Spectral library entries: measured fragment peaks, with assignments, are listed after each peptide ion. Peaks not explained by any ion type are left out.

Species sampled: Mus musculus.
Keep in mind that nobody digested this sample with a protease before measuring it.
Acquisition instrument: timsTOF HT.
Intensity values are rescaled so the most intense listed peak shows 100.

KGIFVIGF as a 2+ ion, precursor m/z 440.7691
186.126 2 b_2+
223.108 5 y_2+
261.162 6 int IF
299.207 8 b_3+
318.179 10 y_3-H2O+
336.191 4 y_3+
418.279 7 a_4+
432.261 14 p-NH3++
446.278 20 b_4+
517.349 29 a_5+
545.347 100 b_5+
630.435 8 a_6+
658.429 12 b_6+
687.459 2 a_7+
715.451 5 b_7+
Probability: 98%

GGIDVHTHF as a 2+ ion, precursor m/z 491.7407
303.147 14 y_2+
315.165 19 a_4+
338.184 19 int VHT
343.162 54 b_4+
352.161 32 int DVH
378.175 61 y_6++
404.196 18 y_3+
434.714 16 y_7++
453.213 12 int DVHT
463.229 22 y_8++
523.240 28 y_4-H2O+
541.254 61 y_4+
640.324 46 y_5+
680.330 16 b_7+
737.337 22 y_6-H2O+
755.350 100 y_6+
Probability: 99%